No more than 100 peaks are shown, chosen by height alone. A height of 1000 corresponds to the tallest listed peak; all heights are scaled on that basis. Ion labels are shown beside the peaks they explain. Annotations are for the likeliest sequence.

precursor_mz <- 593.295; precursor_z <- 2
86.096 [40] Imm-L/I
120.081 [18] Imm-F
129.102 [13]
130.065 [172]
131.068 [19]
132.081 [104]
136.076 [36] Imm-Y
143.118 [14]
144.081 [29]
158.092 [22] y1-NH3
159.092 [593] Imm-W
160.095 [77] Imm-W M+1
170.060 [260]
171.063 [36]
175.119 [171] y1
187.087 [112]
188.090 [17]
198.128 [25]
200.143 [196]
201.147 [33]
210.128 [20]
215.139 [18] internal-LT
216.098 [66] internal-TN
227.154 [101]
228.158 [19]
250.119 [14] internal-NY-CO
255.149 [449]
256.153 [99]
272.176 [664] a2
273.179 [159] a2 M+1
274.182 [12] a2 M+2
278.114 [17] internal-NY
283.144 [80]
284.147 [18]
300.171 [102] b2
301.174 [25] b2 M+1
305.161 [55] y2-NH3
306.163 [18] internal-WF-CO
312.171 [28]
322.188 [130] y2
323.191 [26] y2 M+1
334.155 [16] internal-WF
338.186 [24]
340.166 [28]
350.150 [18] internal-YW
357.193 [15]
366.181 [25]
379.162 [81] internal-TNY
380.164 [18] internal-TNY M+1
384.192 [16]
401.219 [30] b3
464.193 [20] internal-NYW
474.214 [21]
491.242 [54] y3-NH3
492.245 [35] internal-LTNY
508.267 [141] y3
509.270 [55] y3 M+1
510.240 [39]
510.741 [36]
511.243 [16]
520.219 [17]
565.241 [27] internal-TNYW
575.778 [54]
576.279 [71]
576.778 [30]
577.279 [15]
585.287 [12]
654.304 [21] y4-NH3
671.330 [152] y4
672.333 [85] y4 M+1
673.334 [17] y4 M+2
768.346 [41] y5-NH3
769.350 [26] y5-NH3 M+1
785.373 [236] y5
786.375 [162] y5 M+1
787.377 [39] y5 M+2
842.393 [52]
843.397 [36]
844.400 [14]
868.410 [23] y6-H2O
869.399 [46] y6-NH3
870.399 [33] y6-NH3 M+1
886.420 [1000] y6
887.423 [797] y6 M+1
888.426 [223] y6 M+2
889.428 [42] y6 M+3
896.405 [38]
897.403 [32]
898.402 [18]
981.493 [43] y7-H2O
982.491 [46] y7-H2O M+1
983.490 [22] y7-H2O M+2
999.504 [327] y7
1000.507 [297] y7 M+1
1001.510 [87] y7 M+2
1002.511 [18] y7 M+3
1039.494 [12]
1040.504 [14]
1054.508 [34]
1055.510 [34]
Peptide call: WLTNYWFR, uncertain; WITNYWFR, uncertain
The sequence fits with Ile and with Leu.
Measured neutral mass: 1184.575 Da

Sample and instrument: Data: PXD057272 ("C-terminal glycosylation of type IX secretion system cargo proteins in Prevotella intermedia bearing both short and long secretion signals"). Taxon: Prevotella intermedia ATCC 25611 = DSM 20706. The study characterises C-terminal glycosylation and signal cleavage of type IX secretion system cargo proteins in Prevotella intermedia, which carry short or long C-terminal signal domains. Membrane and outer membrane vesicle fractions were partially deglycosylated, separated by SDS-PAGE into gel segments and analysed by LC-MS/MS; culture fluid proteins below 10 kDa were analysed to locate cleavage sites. Recorded for this sample: strain: ATCC 25611; medium: brain-heart infusion and tryptic soy broth with hemin, vitamin K and cysteine; time: 24 h growth. Cleavage enzyme: trypsin. Spectra from Orbitrap Fusion Lumos.